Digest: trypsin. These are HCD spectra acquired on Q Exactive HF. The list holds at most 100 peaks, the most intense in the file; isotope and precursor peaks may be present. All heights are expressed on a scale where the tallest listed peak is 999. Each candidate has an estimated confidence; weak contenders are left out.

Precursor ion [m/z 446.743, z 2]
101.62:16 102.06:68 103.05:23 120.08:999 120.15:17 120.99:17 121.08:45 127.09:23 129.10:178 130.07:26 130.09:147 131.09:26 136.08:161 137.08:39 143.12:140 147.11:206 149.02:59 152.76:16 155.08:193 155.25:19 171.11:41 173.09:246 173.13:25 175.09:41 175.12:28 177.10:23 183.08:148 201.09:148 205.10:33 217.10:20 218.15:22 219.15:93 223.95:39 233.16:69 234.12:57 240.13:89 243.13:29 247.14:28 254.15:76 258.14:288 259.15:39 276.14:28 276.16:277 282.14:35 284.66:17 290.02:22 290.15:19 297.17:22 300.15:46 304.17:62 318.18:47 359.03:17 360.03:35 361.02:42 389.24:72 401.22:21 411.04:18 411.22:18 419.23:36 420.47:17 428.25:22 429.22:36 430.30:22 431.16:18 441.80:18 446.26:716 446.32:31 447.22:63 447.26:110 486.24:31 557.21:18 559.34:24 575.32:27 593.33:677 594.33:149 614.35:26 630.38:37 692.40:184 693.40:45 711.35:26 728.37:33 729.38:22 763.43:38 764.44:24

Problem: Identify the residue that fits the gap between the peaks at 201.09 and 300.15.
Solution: Observed 99.06, residue mass 99.07, matched to valine (V).

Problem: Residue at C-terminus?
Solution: K = lysine.

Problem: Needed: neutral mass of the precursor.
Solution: Applying (m/z − 1.00728) × 2 yields 891.471 Da.

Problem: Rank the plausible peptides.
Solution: EAVFGIEK
Match probability: 0.99
Could also be: none found

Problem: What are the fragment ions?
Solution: a1 at 102.06, imm(F) at 120.08, imm(F) iso1 at 121.08, y1-H2O at 129.10, y1-NH3 at 130.09, y1-NH3 iso1 at 131.09, AV-CO internal at 143.12, y1 at 147.11, AV internal at 171.11, a2 at 173.09, FG-CO internal at 177.10, b2-H2O at 183.08, b2 at 201.09, FG internal at 205.10, VF-CO internal at 219.15, IE internal at 243.13, VF internal at 247.14, y2-H2O at 258.14, y2-H2O iso1 at 259.15, y2 at 276.16, b3-H2O at 282.14, y5(2+) at 297.17, b3 at 300.15, VFG internal at 304.17, AVF internal at 318.18, y3 at 389.24, y4-H2O at 428.25, b4-H2O at 429.22, FGIE internal at 447.22, b5-H2O at 486.24, y5-H2O at 575.32, y5 at 593.33, y5 iso1 at 594.33, y6 at 692.40, y6 iso1 at 693.40, y7 at 763.43, y7 iso1 at 764.44

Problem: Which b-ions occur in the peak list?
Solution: b2 and b3.

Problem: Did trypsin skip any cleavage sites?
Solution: Zero missed sites.

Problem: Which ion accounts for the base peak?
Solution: m/z 120.08: imm(F), the immonium ion of phenylalanine.